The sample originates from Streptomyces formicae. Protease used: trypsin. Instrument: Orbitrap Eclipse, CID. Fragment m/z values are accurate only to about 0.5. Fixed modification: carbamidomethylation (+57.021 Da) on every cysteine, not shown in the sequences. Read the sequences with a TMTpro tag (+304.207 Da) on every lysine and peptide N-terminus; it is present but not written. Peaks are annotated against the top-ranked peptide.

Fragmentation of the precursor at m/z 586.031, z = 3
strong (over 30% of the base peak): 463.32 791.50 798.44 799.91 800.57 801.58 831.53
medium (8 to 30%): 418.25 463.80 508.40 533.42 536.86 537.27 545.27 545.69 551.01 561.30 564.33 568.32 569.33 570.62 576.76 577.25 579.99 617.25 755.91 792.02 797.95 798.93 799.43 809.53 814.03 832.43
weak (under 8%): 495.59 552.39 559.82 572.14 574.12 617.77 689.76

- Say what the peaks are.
  y5: 569.33
y8^2+: 463.32
y10^2+: 570.62
b1: 418.25
b3: 617.25
b5: 831.53
b11^2+: 755.91
b12^2+: 791.50
y5-NH3: 552.39
b5 13C: 832.43

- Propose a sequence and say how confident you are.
  1) LQAVDVTRPLLAR (prob. 0.99)

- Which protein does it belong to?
  Membrane-flanked domain (KY5_4466c, A0A291QDC2), residues 113 to 125.